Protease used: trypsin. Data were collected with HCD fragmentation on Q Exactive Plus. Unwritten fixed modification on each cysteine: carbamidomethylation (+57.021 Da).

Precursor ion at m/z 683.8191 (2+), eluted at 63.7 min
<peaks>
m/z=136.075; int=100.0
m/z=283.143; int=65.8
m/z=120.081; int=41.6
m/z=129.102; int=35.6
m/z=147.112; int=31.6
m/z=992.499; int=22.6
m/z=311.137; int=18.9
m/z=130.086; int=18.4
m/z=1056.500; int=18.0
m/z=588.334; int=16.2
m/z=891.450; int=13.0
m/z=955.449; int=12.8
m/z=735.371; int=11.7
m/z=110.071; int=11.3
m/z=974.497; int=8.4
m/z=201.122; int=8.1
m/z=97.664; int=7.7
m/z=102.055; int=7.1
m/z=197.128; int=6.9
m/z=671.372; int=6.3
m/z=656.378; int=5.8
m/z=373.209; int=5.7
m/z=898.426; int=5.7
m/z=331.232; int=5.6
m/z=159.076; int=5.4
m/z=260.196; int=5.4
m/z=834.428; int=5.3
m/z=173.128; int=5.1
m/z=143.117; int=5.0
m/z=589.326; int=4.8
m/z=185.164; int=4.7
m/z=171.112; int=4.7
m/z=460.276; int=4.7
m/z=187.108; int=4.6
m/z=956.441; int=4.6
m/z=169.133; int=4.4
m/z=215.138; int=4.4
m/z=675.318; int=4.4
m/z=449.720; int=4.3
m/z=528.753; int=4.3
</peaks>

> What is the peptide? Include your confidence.
YFTGYM(+15.99)GAEAIK, 99%

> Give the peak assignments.
136.075 [immonium Y]; 283.143 [a_2]; 120.081 [immonium F]; 129.102 [y_1-H2O]; 147.112 [y_1]; 992.499 [y_10-CH4SO]; 311.137 [b_2]; 130.086 [y_1-NH3]; 1056.500 [y_10]; 588.334 [y_6]; 891.450 [y_9-CH4SO]; 955.449 [y_9]; 735.371 [y_7]; 102.055 [immonium E]; 671.372 [y_7-CH4SO]; 898.426 [y_8]; 331.232 [y_3]; 159.076 [int TG]; 260.196 [y_2]; 834.428 [y_8-CH4SO]; 460.276 [y_4]; 449.720 [y_8(2+)]; 528.753 [y_10(2+)]

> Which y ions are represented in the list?
y1, y2, y3, y4, y6, y7, y8, y9 and y10.